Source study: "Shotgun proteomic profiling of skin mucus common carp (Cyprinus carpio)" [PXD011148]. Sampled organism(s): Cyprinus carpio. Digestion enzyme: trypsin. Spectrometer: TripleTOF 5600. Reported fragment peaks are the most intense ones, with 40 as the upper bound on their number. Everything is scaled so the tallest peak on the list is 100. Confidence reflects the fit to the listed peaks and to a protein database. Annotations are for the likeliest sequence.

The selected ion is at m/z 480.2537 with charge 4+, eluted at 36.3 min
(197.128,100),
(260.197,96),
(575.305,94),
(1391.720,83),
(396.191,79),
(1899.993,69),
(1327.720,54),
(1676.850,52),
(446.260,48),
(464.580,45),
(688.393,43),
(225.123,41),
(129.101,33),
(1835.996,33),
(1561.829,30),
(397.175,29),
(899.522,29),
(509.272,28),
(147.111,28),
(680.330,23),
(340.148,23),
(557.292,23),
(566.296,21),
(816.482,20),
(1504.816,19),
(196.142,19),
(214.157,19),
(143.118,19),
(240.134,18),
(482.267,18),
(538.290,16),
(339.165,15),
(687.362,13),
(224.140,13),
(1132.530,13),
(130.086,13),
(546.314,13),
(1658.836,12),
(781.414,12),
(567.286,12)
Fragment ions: 147.111 = y1+; 260.197 = y2+; 446.260 = y4+; 575.305 = y5+; 688.393 = y6+; 816.482 = y7+; 482.267 = y8++; 546.314 = y9++; 1391.720 = y12+; 464.580 = y12+++; 1504.816 = y13+; 1561.829 = y14+; 781.414 = y14++; 1676.850 = y15+; 1658.836 = b15+; 129.101 = y1-H2O+; 130.086 = y1-NH3+; 557.292 = y5-H2O+; 899.522 = y8-CH4SO+; 1327.720 = y12-CH4SO+; 687.362 = y12-H2O++; 224.140 = b2-H2O+; 225.123 = b2-NH3+; 339.165 = b3-H2O+; 340.148 = b3-NH3+; 396.191 = b4-H2O+; 397.175 = b4-NH3+; 509.272 = b5-H2O+; 566.296 = b6-H2O+; 567.286 = b6-NH3+; 680.330 = b7-H2O+; 214.157 = a2+
Possible sequences:
* QLDGLGNEKM[Oxidation]KLEGELK | 99%
Elemental formula: C81H140N22O29S
Monoisotopic mass: 1916.9877 Da
Backbone bonds with an ion: 12 of 16
Precursor neutral mass: 1916.986 Da